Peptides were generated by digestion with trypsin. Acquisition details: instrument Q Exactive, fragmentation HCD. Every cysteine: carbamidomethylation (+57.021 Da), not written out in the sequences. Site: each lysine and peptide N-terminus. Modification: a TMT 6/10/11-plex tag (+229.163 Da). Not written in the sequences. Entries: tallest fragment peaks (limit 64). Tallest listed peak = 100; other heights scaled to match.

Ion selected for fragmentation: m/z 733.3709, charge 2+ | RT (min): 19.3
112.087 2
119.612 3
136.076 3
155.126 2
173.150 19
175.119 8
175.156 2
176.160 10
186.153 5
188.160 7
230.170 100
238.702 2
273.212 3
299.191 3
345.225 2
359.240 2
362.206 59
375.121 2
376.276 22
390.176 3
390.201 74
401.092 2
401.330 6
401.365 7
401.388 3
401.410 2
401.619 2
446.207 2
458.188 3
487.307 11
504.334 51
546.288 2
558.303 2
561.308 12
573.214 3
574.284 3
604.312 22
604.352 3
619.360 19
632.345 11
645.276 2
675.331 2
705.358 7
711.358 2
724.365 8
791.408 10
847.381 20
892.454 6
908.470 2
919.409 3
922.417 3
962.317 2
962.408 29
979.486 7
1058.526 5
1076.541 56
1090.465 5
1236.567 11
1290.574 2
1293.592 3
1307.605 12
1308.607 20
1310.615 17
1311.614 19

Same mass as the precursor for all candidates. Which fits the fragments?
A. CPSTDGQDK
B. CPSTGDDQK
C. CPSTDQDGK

Answer B: CPSTGDDQK.

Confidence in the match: confident, 99%
Labelled peaks:
* 230.170 = tag ion
* 362.206 = a1
* 376.276 = y1
* 390.201 = b1
* 458.188 = internal PSTGD
* 487.307 = y2-NH3
* 504.334 = y2
* 546.288 = a3
* 573.214 = internal PSTGDD
* 574.284 = b3
* 619.360 = y3
* 675.331 = b4
* 724.365 = parent-H2O²⁺
* 791.408 = y5
* 847.381 = b6
* 892.454 = y6
* 962.408 = b7
* 979.486 = y7
* 1058.526 = y8-H2O
* 1076.541 = y8
* 1090.465 = b8